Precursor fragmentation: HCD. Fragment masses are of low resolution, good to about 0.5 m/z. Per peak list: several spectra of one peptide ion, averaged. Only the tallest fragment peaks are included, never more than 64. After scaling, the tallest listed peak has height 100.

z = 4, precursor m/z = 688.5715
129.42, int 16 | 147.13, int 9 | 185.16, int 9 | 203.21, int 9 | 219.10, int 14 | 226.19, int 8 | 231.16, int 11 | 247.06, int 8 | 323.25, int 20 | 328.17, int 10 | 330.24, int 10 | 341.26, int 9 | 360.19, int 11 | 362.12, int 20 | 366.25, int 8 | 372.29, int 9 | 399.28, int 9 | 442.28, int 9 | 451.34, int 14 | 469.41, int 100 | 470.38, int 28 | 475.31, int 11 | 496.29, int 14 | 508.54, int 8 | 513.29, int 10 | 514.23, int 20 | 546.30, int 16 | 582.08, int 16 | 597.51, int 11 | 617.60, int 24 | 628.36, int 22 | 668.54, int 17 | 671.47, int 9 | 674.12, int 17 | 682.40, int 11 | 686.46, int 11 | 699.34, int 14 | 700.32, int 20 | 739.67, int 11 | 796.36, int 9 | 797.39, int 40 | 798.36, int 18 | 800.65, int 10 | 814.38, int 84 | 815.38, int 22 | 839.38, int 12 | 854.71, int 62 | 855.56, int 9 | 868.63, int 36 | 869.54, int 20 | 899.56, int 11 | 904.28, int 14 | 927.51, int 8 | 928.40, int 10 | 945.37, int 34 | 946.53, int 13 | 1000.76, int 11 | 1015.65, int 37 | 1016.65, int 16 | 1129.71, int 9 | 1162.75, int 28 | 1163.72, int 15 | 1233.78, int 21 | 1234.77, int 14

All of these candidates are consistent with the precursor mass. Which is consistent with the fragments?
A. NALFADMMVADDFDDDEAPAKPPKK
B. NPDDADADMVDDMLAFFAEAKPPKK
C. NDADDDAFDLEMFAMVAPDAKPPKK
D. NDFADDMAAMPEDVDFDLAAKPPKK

B, namely NPDDADADMVDDMLAFFAEAKPPKK.

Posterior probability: 0.99
Peak annotations: 147.13 (y_1), 226.19 (y_4-H2O^2), 372.29 (y_3), 442.28 (b_4), 451.34 (y_4-H2O), 469.41 (y_4), 470.38 (y_4 isotope), 496.29 (b_5-NH3), 508.54 (y_9^2), 513.29 (b_5), 582.08 (y_10^2), 597.51 (y_5), 617.60 (y_11^2), 628.36 (b_6), 668.54 (y_6), 674.12 (y_12^2), 699.34 (b_7), 739.67 (y_13^2), 796.36 (b_8-H2O), 814.38 (b_8), 815.38 (b_8 isotope), 854.71 (y_15^2), 868.63 (y_8), 869.54 (y_8 isotope), 904.28 (y_16^2), 928.40 (b_9-NH3), 945.37 (b_9), 946.53 (b_9 isotope), 1015.65 (y_9), 1016.65 (y_9 isotope), 1162.75 (y_10), 1163.72 (y_10 isotope), 1233.78 (y_11), 1234.77 (y_11 isotope)